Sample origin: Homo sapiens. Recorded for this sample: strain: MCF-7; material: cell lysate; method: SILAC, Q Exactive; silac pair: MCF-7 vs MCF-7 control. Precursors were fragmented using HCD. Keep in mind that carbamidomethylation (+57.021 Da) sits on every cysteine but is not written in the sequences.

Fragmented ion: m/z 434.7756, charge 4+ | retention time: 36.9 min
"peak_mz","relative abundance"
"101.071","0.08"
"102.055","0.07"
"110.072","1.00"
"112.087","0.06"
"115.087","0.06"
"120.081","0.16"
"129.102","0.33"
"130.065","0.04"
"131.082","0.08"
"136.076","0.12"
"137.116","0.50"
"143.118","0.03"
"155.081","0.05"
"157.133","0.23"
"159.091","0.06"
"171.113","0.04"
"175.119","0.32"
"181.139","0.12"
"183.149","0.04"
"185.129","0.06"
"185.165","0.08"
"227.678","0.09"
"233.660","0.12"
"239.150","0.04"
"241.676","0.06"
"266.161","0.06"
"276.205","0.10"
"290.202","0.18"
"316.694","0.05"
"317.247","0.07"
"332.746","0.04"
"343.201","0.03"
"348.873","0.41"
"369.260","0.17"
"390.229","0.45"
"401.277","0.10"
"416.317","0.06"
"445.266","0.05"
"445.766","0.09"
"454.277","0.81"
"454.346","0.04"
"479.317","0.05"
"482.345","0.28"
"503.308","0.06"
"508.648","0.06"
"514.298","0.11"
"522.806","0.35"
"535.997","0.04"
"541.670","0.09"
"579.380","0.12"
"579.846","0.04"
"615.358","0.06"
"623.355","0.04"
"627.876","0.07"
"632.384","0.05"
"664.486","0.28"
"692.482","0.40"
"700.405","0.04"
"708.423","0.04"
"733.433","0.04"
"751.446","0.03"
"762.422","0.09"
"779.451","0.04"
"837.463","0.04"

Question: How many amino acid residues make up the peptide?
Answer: 14 amino acid residues.

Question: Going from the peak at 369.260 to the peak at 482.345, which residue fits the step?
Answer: The spacing of 113.085 matches leucine or isoleucine (L/I), whose residue mass is 113.084.

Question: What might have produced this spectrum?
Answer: LVRIPLHKFTSIRR 99%

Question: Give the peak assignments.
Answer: imm(H) = 110.07, y7++ = 454.28, y6++ = 390.23, y8+++ = 348.87, b6 = 692.48, y8++ = 522.81, y1 = 175.12, b4 = 482.35, a6 = 664.49, b5++ = 290.20, b3 = 369.26, imm(F) = 120.08, y8-NH3++ = 514.30, y13+++ = 541.67, y7-NH3++ = 445.77, y6-NH3 = 762.42, a2 = 185.17, y10++ = 627.88, b4++ = 241.68, y5-NH3 = 615.36, y12+++ = 508.65, HK internal = 266.16, imm(R-NH3) = 112.09, y5 = 632.38, y5++ = 316.69, b8++ = 479.32, y6 = 779.45, a4 = 454.35

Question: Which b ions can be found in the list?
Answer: b3, b4, b5, b6 and b8.

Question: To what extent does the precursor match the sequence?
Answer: The error is 0.0 ppm relative to the theoretical m/z of 434.7756.

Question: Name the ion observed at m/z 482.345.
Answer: What appears at m/z 482.345 is b4, namely the first 4 residues (LVRI), charge 1+.